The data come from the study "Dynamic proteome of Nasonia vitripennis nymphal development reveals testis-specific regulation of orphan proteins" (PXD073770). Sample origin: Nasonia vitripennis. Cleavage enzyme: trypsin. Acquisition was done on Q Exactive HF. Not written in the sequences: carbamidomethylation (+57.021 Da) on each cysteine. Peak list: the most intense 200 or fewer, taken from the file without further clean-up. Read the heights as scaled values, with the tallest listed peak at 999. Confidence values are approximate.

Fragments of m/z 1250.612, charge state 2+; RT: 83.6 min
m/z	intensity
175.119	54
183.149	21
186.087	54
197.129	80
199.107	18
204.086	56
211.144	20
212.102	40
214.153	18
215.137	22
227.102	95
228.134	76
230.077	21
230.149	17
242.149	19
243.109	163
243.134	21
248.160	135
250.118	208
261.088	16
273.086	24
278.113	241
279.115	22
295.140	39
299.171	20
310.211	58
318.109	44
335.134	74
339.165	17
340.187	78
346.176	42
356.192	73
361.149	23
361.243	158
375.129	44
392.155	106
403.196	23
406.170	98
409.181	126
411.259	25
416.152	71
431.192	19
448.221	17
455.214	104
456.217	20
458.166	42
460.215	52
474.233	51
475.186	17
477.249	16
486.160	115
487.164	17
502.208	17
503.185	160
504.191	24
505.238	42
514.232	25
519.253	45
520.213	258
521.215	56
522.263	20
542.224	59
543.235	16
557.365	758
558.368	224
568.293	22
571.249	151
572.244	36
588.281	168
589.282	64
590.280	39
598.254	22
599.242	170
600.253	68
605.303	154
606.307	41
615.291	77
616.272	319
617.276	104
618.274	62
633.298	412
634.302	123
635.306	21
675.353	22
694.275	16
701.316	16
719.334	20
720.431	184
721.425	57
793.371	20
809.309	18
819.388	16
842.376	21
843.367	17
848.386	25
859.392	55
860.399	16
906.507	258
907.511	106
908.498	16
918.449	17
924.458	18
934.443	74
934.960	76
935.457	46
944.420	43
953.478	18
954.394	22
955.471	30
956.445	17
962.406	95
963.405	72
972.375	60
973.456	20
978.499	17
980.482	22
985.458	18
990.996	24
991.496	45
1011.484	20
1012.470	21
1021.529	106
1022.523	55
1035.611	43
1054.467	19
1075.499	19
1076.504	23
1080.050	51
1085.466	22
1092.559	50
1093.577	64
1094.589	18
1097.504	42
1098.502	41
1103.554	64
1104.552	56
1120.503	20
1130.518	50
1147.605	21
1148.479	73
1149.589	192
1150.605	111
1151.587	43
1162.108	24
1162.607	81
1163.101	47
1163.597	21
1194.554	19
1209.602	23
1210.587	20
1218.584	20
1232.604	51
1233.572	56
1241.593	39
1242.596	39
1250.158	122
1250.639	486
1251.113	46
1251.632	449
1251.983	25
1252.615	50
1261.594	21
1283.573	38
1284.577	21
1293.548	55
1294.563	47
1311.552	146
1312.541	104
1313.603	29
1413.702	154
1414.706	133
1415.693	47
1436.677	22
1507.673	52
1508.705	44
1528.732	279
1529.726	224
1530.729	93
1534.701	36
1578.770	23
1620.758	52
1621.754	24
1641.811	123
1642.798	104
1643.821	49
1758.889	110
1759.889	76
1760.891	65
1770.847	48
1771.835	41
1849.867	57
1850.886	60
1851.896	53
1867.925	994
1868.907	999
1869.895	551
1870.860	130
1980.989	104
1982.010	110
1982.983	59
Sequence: NYGGQLPEIDYTGADWYPVITK
Confidence: 90%
Monoisotopic mass: 2499.1958 Da
Bond coverage: 17 of 21
Order taken from the database: N1-Y2, Y11-T12, P18-V19, T21-K22
Annotated peaks:
m/z 1867.925: y(16)
m/z 557.365: y(5)
m/z 633.298: b(6)
m/z 616.272: b(6)-NH3
m/z 1528.732: y(13)
m/z 520.213: b(5)
m/z 906.507: y(7)
m/z 278.113: b(2)
m/z 558.368: y(5) 13C
m/z 1529.726: y(13) 13C
m/z 250.118: a(2)
m/z 1149.589: y(10)
m/z 720.431: y(6)
m/z 243.109: int(GGQ)
m/z 503.185: b(5)-NH3
m/z 361.243: y(3)
m/z 1413.702: y(12)
m/z 605.303: a(6)
m/z 248.160: y(2)
m/z 1414.706: y(12) 13C
m/z 634.302: b(6) 13C
m/z 1641.811: y(14)
m/z 1021.529: y(8)
m/z 392.155: b(4)
m/z 907.511: y(7) 13C
m/z 1980.989: y(17)
m/z 455.214: int(PEID)
m/z 617.276: b(6)-NH3 13C
m/z 406.170: int(YGGQ)
m/z 227.102: int(PE)
m/z 1530.729: y(13) 13C2
m/z 197.129: int(PV)
m/z 340.187: int(LPE)
m/z 615.291: b(6)-H2O
m/z 335.134: b(3)
m/z 356.192: int(GGQL)
m/z 618.274: int(PEIDY)
m/z 310.211: int(PVI)
m/z 521.215: b(5) 13C
m/z 1022.523: y(8) 13C
m/z 859.392: b(8)
m/z 186.087: int(GQ)
m/z 1092.559: y(9)
m/z 1770.847: y(15)
m/z 991.496: y(17)++ 13C
m/z 318.109: b(3)-NH3
m/z 375.129: b(4)-NH3
m/z 606.307: a(6) 13C
m/z 1241.593: parent-H2O++
m/z 411.259: int(PVIT)
m/z 990.996: y(17)++
m/z 504.191: b(5)-NH3 13C
m/z 215.137: int(IT)
m/z 279.115: b(2) 13C
m/z 842.376: b(8)-NH3
m/z 183.149: int(LP-CO)
m/z 243.134: int(EI)
m/z 635.306: b(6) 13C2
m/z 299.171: int(GQL)
m/z 211.144: int(LP)
m/z 456.217: int(PEID) 13C
m/z 242.149: int(QL)
m/z 199.107: int(PE-CO)
m/z 214.153: int(QL-CO)
m/z 230.149: y(2)-H2O
m/z 502.208: b(5)-H2O
m/z 261.088: b(2)-NH3
m/z 860.399: b(8) 13C